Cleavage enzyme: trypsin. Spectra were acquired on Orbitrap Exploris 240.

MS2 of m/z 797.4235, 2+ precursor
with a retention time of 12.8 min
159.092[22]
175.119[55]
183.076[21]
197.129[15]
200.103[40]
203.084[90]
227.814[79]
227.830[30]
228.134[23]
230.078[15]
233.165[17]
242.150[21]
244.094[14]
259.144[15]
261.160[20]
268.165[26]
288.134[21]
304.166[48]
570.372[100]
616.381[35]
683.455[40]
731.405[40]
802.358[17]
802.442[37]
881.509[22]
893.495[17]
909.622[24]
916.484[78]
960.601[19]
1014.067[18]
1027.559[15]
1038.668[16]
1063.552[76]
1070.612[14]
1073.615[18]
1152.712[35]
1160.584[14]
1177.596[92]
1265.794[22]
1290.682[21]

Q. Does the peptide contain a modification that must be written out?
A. No, nothing to report.

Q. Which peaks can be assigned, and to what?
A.
y1 175.119
y5 616.381
y6 731.405
y7 802.442
y8 916.484
y9 1063.552
y10 1177.596
y11 1290.682
b3 304.166
b11-H2O 1160.584

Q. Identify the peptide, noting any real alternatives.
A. GVFLNFNADSLQLR
How sure: almost certain, 99%